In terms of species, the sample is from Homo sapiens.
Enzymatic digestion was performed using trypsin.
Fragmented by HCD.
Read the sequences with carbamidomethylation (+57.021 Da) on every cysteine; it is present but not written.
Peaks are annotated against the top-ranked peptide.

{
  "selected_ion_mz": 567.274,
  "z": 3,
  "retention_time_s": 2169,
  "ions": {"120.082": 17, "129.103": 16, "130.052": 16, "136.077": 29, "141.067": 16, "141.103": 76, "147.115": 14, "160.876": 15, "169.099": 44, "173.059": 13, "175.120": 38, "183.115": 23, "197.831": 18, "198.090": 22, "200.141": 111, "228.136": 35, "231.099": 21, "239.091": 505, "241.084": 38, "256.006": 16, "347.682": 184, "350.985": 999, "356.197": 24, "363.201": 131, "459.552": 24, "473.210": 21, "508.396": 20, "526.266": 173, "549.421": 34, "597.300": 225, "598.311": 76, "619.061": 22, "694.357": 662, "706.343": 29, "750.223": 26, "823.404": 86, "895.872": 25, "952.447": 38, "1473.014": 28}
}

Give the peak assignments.
- 175.12: y1 +R
- 363.20: y3 +ST
- 526.27: y4 +Y
- 597.30: y5 +A
- 694.36: y6 +P
- 347.68: y6²⁺
- 823.40: y7 +E
- 952.45: y8 +E
- 228.14: b2 +NL
- 356.20: b3 +Q
- 200.14: a2
- 141.10: internal PA-CO
- 169.10: internal PA
- 231.10: internal TE
- 120.08: imm(F)
- 136.08: imm(Y)

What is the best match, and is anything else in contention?
  NLQSFGTEEPAYSTR | almost certain, 99%

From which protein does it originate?
Histone acetyltransferase KAT7 (KAT7, O95251), residues 61 to 75.

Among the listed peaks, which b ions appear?
b2 and b3.

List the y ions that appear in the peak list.
y1, y3, y4, y5, y6, y7 and y8.

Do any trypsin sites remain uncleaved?
There are none.